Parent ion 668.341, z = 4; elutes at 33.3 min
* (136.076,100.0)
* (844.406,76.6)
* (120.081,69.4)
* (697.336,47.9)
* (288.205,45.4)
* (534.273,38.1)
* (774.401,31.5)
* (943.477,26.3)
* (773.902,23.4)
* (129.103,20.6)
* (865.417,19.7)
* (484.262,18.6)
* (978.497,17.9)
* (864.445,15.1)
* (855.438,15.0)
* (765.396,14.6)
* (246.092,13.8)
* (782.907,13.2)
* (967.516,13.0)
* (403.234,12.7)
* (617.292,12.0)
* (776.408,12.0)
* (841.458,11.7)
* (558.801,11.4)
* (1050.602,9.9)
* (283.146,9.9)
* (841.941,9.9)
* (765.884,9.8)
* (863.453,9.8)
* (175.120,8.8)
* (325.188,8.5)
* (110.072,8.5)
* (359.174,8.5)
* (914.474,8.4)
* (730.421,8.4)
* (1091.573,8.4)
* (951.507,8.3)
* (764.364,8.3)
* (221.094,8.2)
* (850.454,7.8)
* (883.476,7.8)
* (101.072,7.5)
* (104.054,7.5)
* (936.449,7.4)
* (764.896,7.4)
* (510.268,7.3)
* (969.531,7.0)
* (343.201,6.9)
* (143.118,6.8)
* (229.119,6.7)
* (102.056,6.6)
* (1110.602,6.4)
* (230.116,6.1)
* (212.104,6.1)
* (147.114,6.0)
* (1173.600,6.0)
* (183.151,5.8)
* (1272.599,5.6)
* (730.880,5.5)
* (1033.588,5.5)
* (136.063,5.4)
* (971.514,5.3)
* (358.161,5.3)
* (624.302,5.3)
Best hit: QTILTKDHIPDSQSYVFYMDIR
Estimated probability: 99%
Next best: none close
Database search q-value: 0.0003 | Protein match: Disulfide reductase (C3Y92_00565, A0A4P6HJ47)
Annotation:
a1: 101.072
imm M: 104.054
imm H: 110.072
imm F: 120.081
imm Y: 136.076
y1: 175.120
b2-18: 212.104
int. DI: 229.119
b2: 230.116
y2: 288.205
b3-18: 325.188
b3: 343.201
y3: 403.234
y4: 534.273
y15^3: 624.302
y5: 697.336
b13-17^2: 730.880
b14-18^2: 773.902
b14-17^2: 774.401
b14^2: 782.907
y6: 844.406
b15-18^2: 855.438
b15^2: 864.445
y7: 943.477
b17-18^2: 978.497
b9: 1050.602

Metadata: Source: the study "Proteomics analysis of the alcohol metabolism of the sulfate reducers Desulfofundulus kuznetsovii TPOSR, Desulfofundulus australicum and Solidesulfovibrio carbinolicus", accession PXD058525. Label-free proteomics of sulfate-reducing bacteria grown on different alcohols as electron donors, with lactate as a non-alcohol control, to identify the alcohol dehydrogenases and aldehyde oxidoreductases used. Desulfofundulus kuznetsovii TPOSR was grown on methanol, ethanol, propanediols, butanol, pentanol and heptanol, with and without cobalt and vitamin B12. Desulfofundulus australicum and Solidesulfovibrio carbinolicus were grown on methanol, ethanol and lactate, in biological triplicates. Recorded for this sample: material: cells; genotype: wild type; treatment: electron donor: methanol; dose: 20 mM; medium: sulfate basal medium with cobalt and vitamin B12; time: mid-exponential phase. Proteolysis was carried out with trypsin. MS instrument: Orbitrap Exploris 480 | fragmentation: HCD.